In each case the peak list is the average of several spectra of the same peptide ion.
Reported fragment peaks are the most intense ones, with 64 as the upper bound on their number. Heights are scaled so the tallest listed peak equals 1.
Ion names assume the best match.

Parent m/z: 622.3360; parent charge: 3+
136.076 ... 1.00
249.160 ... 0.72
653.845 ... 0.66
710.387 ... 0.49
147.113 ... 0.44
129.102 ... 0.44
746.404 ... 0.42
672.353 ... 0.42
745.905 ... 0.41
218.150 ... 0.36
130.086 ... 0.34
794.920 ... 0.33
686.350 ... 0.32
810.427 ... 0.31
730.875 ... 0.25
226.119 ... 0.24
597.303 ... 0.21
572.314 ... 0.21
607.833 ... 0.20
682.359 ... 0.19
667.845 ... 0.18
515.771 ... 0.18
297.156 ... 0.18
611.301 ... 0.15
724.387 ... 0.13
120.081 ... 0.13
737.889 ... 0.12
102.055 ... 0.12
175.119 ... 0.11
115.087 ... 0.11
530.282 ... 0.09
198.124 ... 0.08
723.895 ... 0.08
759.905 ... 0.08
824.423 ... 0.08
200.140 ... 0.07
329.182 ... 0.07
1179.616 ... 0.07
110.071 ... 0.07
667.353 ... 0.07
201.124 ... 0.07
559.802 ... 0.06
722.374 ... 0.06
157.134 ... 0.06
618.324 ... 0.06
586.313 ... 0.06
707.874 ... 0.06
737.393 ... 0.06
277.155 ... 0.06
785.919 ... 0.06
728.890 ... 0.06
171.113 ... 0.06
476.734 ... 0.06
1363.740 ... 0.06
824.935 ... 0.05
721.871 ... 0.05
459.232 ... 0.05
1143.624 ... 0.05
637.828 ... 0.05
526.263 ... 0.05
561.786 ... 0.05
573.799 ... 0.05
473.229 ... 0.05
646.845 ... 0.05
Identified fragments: y1-H2O 129.10; y1-NH3 130.09; imm. Y 136.08; y1 147.11; y2-H2O 200.14; y2-NH3 201.12; y2 218.15; a2 249.16; b2 277.16; PQA internal 297.16; y16^3+ 530.28; y13^2+ 646.85; y6 682.36; y15-H2O^2+ 737.39; y15-NH3^2+ 737.89; y15^2+ 746.40; y16-H2O^2+ 785.92; y16^2+ 794.92; y8 824.42; y12 1179.62; y14 1363.74
Peptide candidates:
#1 YIPQAIAQGVAAIIAEAK with a potassium ion in place of a proton (+37.956 Da); the site is not settled (confidence 0.99)
Source protein: UDP-N-acetylmuramoyl-L-alanyl-D-glutamate--2,6-diaminopimelate ligase (murE, P22188) | Residues: 51-68

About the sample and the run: The sample is from Escherichia coli. Method used for fragmentation: HCD.